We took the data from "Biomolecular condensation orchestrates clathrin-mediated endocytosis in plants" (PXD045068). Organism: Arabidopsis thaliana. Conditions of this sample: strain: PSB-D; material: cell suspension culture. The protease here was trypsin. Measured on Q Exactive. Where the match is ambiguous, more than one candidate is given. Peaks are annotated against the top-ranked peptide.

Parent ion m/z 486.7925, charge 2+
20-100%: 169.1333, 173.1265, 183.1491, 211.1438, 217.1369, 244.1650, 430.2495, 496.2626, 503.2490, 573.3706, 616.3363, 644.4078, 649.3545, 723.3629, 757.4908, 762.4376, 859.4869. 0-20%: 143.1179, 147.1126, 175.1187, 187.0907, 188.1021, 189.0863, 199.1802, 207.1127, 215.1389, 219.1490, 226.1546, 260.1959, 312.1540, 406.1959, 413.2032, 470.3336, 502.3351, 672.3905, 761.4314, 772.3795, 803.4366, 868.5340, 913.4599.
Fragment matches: y1 +K at 147.11, y2 +P at 244.17, y5 +YEI at 649.35, y6 +L at 762.44, y7 +P at 859.49, y7++ at 430.25, b2 +LP at 211.14, b5 +LYE at 616.34, y2-H2O at 226.15, a2 at 183.15, int. LYE at 406.20, int. PLYE at 503.25
Hits:
* LPLYEIPK | 99%
Mods: none
Formula: C48H77N9O12
Share of listed intensity explained: 50%
Cleavages seen: 6 of 7
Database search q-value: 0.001
Neutral mass: 971.570 Da